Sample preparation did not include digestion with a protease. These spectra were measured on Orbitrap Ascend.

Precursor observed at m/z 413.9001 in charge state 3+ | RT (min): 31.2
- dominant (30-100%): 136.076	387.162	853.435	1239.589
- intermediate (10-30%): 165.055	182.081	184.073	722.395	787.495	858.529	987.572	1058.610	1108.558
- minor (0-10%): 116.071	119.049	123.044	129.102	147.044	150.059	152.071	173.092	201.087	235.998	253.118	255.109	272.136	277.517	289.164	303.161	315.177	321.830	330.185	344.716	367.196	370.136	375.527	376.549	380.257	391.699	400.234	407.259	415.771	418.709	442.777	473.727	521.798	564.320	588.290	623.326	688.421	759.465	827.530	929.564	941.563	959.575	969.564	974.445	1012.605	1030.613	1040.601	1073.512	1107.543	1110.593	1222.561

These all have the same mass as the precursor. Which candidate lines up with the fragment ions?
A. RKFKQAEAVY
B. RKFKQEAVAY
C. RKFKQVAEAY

Candidate C. Ion types: b and y; matched: 5 for A, 6 for B and 8 for C.

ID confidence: 99%
Fragment ions: immonium Y = 136.076, y1 = 182.081, b9 = 1058.610, b7 = 858.529, b8 = 987.572, b6 = 787.495, b8-H2O = 969.564, a9 = 1030.613, a8 = 959.575, b9-H2O = 1040.601, y2 = 253.118, b5++ = 344.716, b5 = 688.421